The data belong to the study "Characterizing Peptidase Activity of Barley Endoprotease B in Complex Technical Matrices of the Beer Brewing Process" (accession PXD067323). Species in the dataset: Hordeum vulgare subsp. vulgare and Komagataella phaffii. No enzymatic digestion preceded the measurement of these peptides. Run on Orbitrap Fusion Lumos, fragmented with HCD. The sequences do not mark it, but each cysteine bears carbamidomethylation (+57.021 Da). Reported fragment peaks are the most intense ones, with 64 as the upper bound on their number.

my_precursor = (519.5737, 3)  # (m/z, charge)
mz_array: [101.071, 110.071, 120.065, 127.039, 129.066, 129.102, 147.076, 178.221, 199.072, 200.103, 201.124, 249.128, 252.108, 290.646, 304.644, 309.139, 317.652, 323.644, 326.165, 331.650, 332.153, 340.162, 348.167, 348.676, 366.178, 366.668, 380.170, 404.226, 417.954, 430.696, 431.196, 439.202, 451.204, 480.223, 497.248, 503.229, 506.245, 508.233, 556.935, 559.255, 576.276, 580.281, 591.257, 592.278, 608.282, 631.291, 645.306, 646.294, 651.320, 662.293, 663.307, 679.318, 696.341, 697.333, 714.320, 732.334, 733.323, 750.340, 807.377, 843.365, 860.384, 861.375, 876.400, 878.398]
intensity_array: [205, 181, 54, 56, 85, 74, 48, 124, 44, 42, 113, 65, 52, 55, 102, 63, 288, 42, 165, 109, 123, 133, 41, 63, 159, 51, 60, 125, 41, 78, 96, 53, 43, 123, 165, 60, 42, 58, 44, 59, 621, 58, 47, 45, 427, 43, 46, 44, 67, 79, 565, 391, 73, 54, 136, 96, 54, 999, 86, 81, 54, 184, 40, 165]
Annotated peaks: 120.065 y1, 404.226 y3, 576.276 y5, 663.307 y6, 750.340 y7, 878.398 y8, 366.178 b3, 480.223 b4, 608.282 b5, 304.644 b5^2, 679.318 b6, 340.162 b6^2, 807.377 b7, 323.644 y6-NH3^2, 732.334 y7-H2O, 366.668 y7-H2O^2, 860.384 y8-H2O, 861.375 y8-NH3, 430.696 y8-H2O^2, 348.167 b3-H2O, 591.257 b5-NH3, 662.293 b6-NH3, 331.650 b6-NH3^2, 876.400 b8-H2O, 646.294 b12-H2O^2, 201.124 a2, 580.281 a5, 651.320 a6, 200.103 int. QA, 252.108 int. HN, 380.170 int. HNQ, 451.204 int. HNQA, 101.071 Imm-Q, 110.071 Imm-H
Candidate: DLHNQAQSSGDRQT (prob. 0.99)
Mods: none
Molecular formula: C60H97N23O26
Error: +1.1 ppm
Share of listed intensity explained: 70%
Bonds covered: 9 of 13
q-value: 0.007
Measured neutral mass: 1555.699 Da